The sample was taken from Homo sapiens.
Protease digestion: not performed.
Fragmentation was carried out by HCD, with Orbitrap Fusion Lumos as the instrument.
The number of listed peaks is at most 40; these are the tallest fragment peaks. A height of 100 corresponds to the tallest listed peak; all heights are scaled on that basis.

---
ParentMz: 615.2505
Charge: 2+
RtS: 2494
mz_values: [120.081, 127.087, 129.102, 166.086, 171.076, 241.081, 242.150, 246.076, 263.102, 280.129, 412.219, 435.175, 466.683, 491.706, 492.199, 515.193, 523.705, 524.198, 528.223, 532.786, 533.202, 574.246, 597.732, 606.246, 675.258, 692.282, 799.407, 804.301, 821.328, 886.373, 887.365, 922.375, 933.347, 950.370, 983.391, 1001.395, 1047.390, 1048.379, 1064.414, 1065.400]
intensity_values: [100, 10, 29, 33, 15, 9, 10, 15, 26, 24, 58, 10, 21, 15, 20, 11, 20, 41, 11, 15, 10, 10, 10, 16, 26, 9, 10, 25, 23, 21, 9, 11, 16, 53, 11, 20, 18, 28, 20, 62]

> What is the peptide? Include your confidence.
QMREM(+15.99)EENF
Certainty: very likely
Competing matches: QM(+15.99)REMEENF, long shot

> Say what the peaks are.
120.081 F immonium
950.370 b7+
524.198 b8-NH3++
166.086 y1+
675.258 b5-NH3+
263.102 y2-NH3+
804.301 b6-NH3+
280.129 y2+
821.328 b6+
886.373 b7-CH4SO+
466.683 b7-H2O++
523.705 b8-H2O++
1064.414 b8+
1047.390 b8-NH3+
933.347 b7-NH3+
606.246 precursor-H2O++
922.375 a7+
528.223 b4-NH3+
692.282 b5+

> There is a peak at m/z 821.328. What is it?
That peak, m/z 821.328, is b6+: the first 6 residues (QMREME), charge 1+.